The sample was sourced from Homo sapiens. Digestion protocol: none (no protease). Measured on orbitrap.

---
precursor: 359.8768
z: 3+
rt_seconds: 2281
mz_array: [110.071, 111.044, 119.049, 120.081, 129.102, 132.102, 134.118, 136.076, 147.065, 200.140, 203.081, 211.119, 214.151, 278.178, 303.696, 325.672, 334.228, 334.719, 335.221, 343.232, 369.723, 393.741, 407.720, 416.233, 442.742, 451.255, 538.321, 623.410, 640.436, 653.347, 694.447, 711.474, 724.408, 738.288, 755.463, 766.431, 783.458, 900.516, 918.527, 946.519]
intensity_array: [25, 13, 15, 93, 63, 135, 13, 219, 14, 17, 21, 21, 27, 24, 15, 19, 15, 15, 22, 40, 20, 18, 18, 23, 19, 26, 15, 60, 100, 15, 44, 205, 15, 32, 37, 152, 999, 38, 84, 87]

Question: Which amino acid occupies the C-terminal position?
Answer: Leucine or isoleucine, i.e. L/I.

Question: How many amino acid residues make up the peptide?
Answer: 9 residues in total.

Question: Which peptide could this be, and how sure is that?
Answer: RRKGGLDYL - 0.99

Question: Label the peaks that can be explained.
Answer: y1 = 132.102; Imm-Y = 136.076; b5++ = 278.178; b6++ = 334.719; b5-NH3 = 538.321; a7 = 755.463; b7-NH3 = 766.431; b7 = 783.458; a8 = 918.527; b8 = 946.519

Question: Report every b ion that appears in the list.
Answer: b5, b6, b7 and b8.

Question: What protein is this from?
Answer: Leucine zipper protein 1 (LUZP1, Q86V48), residues 256 to 264.